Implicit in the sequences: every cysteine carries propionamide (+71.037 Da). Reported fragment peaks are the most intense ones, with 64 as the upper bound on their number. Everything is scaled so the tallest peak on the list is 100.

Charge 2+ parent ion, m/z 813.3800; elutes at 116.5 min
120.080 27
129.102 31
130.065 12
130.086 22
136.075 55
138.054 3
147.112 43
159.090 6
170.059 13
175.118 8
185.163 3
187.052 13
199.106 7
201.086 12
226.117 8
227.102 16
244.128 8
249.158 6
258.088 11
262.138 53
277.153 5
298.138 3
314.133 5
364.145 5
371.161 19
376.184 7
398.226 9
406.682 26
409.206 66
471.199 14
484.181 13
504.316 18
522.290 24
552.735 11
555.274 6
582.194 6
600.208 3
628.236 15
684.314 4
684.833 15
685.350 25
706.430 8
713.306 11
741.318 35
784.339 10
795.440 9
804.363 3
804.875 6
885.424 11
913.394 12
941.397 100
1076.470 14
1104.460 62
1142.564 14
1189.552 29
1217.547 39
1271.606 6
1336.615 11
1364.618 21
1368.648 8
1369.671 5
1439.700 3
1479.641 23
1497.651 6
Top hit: unassigned

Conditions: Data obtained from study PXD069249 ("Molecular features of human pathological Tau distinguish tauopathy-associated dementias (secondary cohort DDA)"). Sample origin: Homo sapiens. The sample: material: brain tissue, Brodmann area 39; extract: sarkosyl-insoluble fraction; clinical group: corticobasal degeneration. Cleaved with trypsin. MS instrument: Q Exactive HF | fragmentation: HCD.